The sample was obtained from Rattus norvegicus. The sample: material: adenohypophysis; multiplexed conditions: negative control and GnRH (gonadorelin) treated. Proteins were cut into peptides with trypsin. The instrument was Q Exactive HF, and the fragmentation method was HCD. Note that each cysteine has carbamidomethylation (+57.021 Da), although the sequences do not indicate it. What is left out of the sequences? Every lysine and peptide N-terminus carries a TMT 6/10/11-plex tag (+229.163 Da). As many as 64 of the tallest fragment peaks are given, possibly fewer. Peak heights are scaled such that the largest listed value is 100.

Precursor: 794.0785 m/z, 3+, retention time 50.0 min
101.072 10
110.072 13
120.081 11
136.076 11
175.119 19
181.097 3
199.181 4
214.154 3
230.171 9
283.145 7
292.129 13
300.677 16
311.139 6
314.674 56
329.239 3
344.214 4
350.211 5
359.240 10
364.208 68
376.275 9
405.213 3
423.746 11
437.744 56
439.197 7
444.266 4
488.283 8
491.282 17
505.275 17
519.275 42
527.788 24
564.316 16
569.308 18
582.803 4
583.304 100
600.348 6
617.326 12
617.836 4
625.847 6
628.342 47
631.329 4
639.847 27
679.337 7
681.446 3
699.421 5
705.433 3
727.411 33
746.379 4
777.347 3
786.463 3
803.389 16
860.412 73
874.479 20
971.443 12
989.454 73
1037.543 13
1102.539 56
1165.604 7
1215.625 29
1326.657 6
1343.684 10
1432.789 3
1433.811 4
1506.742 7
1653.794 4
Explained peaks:
- y(1) +R, 175.119
- y(3) +AL, 359.240
- y(4) +E, 488.283
- y(5) +E, 617.326
- y(7) +GE, 803.389
- y(8) +G, 860.412
- y(9) +E, 989.454
- y(10) +L, 1102.539
- y(11) +L, 1215.625
- y(12) +Q, 1343.684
- y(13) +Y, 1506.742
- b(1) +N, 344.214
- b(2) +F, 491.282
- b(3) +H, 628.342
- b(3)++, 314.674
- b(4) +V, 727.411
- b(4)++, 364.208
- b(5) +F, 874.479
- b(5)++, 437.744
- b(6) +Y, 1037.543
- b(6)++, 519.275
- b(7) +Q, 1165.604
- b(7)++, 583.304
- b(8)++ +L, 639.847
- y(9)-H2O, 971.443
- y(12)-NH3, 1326.657
- b(8)-NH3++, 631.329
- a(3), 600.348
- internal FY-CO, 283.145
- internal YQ, 292.129
- internal FY, 311.139
- internal YQL, 405.213
- internal FYQ, 439.197
- imm Q, 101.072
- imm H, 110.072
- imm F, 120.081
- imm Y, 136.076
- intact tag, 230.171
What it could be:
  NFHVFYQLLEGGEEEALR	0.99
PTMs: only the fixed ones | Calculated mass: 2379.2062 Da | Precursor error: +3.1 ppm | Explained intensity: 83% | Bonds covered: 15 of 17 | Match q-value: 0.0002 | Organism: Rattus norvegicus | Measured neutral mass: 2379.214 Da | Stretches of unproven order: G12-E13, A16-L17